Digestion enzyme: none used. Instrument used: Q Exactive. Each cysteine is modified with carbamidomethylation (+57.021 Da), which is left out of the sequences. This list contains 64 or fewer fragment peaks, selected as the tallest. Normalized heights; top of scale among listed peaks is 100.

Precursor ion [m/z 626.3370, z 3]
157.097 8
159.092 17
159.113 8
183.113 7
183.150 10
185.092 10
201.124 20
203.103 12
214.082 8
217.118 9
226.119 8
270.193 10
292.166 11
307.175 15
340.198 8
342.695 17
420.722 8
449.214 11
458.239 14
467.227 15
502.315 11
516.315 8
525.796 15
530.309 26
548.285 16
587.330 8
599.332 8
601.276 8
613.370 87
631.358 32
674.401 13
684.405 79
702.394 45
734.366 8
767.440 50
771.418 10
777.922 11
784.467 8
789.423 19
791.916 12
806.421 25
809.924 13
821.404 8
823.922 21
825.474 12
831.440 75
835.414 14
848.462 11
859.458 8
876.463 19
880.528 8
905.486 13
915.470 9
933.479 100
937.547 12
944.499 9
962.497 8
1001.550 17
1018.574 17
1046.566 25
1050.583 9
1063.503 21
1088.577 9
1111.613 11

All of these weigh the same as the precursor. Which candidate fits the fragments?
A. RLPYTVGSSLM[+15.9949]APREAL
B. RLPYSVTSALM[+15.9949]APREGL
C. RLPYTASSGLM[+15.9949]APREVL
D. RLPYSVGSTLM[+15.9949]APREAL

Answer: C (RLPYTASSGLM[+15.9949]APREVL).

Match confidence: confident, 99%
Peak identities: 933.479 (b9), 613.370 (y5), 684.405 (y6), 831.440 (y7), 767.440 (y7-CH4SO), 702.394 (b6), 631.358 (b5), 530.309 (b4), 1046.566 (b10), 823.922 (b15 2+), 876.463 (b8), 789.423 (b7), 342.695 (b6-H2O 2+), 1001.550 (y9), 1018.574 (a10), 307.175 (b5-H2O 2+), 458.239 (b9-H2O 2+), 674.401 (a6), 905.486 (a9), 937.547 (y9-CH4SO), 848.462 (a8), 1111.613 (y11-CH4SO), 502.315 (a4), 270.193 (b2), 771.418 (b7-H2O), 1088.577 (y10), 915.470 (b9-H2O), 516.315 (y4), 880.528 (y8-CH4SO)